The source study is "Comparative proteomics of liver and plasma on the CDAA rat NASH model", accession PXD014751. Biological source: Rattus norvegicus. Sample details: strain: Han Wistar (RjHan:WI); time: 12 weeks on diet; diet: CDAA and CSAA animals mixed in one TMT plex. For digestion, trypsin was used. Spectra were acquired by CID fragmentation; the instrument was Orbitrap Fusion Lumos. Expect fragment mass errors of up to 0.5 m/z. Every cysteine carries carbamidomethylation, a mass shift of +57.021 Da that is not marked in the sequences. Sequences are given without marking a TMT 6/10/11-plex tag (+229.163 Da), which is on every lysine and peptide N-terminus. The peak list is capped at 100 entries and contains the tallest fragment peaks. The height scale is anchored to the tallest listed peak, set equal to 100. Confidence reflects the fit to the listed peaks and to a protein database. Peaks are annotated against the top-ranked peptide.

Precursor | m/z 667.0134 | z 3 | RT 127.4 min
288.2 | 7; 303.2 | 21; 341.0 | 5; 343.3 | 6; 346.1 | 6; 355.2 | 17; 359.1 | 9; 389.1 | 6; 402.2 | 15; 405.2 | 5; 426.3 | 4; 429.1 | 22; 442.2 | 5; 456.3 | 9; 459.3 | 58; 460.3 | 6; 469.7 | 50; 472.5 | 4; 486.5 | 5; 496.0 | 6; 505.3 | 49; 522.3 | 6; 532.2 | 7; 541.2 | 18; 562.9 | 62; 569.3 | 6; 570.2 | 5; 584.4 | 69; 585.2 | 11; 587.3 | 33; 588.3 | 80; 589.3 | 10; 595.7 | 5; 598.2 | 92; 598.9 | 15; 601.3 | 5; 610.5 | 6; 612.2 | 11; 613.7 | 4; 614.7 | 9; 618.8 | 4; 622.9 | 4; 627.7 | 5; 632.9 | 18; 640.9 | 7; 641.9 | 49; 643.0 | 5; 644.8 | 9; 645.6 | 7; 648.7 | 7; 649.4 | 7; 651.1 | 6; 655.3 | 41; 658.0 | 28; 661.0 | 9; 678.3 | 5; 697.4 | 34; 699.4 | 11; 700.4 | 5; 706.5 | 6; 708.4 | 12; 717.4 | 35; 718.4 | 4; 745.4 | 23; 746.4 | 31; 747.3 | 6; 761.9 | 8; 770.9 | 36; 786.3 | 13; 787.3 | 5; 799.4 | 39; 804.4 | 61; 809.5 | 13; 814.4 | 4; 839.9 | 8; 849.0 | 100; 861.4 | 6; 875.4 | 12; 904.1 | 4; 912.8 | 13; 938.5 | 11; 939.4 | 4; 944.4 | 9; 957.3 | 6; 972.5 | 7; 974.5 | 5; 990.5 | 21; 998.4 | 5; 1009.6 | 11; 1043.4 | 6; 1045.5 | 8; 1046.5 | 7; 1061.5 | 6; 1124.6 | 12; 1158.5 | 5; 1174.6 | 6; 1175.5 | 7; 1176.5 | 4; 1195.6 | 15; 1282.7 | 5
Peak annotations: 303.2: y2 | 343.3: b1 | 359.1: y6 2+ | 402.2: y3 | 442.2: y4-NH3 | 456.3: b2 | 459.3: y4 | 460.3: y4 isotope | 505.3: b8 2+ | 562.9: b9 2+ | 584.4: b4 | 585.2: b4 isotope | 588.3: y5 | 589.3: y5 isotope | 595.7: y11 2+ | 598.2: b10 2+ | 632.9: b11-H2O 2+ | 641.9: b11 2+ | 661.0: p-H2O 3+ | 697.4: b12-H2O 2+ | 699.4: y13-H2O 2+ or y6-H2O | 706.5: b12 2+ | 708.4: y13 2+ | 717.4: y6 | 718.4: y6 isotope | 770.9: b13 2+ | 786.3: y7-H2O | 799.4: b14 2+ | 804.4: y7 | 809.5: b6 | 849.0: b15 2+ | 875.4: y8 | 912.8: b16 2+ | 938.5: b7 | 939.4: b7 isotope | 990.5: y9 | 1009.6: b8 | 1043.4: y10-H2O | 1061.5: y10 | 1124.6: b9 | 1195.6: b10 | 1282.7: b11
Sequences that fit:
1. LLGAPQEADASEEGVQR, confident, 99%
Modifications: only the fixed ones
Chemical formula: C81[13C]4H140N23[15N]O31
Share of listed intensity explained: 65%
Bonds covered: 14 of 16